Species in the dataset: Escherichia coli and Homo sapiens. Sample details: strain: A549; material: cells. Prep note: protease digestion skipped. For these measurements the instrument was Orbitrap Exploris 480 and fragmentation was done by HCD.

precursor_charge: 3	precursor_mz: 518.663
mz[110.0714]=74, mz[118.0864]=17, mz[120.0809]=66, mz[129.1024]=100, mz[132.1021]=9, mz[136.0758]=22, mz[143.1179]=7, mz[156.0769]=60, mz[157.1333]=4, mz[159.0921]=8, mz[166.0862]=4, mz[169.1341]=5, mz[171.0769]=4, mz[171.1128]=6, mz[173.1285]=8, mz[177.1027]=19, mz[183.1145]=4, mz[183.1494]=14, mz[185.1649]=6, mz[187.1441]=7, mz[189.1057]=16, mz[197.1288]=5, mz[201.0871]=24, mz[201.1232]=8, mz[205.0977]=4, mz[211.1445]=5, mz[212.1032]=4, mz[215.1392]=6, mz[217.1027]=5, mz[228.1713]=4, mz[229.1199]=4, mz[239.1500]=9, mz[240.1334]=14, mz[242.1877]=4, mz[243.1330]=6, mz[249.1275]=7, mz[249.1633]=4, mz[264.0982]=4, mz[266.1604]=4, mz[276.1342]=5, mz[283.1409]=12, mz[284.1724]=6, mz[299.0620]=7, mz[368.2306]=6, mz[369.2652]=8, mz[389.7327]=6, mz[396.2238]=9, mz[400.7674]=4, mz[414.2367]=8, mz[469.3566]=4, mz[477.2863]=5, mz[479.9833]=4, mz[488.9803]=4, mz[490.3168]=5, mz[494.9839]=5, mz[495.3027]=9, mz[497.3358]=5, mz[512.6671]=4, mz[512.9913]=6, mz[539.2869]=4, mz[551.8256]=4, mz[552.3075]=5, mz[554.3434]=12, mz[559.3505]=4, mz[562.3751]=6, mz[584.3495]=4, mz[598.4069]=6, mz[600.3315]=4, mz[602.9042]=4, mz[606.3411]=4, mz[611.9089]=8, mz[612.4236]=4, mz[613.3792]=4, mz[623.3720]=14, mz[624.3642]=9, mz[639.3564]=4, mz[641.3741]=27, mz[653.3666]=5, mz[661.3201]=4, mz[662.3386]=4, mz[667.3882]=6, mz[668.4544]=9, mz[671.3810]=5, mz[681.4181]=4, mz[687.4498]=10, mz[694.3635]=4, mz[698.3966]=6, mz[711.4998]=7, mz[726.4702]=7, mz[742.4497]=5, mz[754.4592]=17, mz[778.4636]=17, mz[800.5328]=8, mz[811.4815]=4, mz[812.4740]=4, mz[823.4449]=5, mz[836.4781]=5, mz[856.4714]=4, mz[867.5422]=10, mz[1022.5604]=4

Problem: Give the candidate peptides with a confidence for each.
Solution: {"RLVQGSILKKVLEA": 0.99}

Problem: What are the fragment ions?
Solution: 201.0871 y2-18 | 249.1633 b4^2 | 369.2652 b3 | 400.7674 y7^2 | 512.6671 precursor-18^3 | 512.9913 precursor-17^3 | 554.3434 b5 | 559.3505 y5 | 562.3751 b10^2 | 584.3495 y11-18^2 | 602.9042 b11-18^2 | 611.9089 b11^2 | 613.3792 a6 | 623.3720 b6-18 | 624.3642 b6-17 | 641.3741 b6 | 668.4544 b12^2 | 687.4498 y6 | 726.4702 a7 | 754.4592 b7 | 800.5328 y7 | 867.5422 b8

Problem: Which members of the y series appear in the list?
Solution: y5, y6 and y7.

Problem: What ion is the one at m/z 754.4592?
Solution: m/z: 754.4592 | Ion: b7 | Description: the first 7 residues (RLVQGSI), charge 1+